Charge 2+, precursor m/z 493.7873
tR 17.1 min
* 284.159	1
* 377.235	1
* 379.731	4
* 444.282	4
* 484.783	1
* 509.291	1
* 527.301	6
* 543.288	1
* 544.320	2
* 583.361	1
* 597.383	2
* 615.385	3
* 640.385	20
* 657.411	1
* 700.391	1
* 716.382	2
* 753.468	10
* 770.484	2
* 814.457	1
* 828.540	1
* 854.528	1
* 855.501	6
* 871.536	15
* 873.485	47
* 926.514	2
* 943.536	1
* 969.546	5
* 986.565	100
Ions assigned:
986.565  p
640.385  y6-NH3
871.536  y8
753.468  y7-NH3
855.501  b8
444.282  y4
770.484  y7
377.235  y7-NH3²⁺
657.411  y6
543.288  b5
583.361  y5-NH3
854.528  y8-NH3
484.783  p-H2O²⁺
Candidate: DTIGRVGRL
Assignment confidence: 99%
Modified residues: none
Error: -6.9 ppm
Intensity explained: 68%
Cleavages seen: 5 of 8
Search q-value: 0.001
Source protein: Oxysterol-binding protein-related protein 7 (OSBPL7, Q9BZF2)
Protein's organism: Homo sapiens

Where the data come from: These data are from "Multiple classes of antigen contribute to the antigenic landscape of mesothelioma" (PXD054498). Sample source (organism): Homo sapiens. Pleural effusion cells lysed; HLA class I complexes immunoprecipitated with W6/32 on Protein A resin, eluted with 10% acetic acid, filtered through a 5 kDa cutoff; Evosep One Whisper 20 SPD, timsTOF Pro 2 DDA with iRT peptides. Experimental condition: material: pleural effusion cells; clinical group: epithelioid malignant pleural mesothelioma; extract: HLA class I peptides (W6/32 immunoprecipitation). No protease was used to prepare these peptides. MS used: Bruker Daltonics timsTOF series.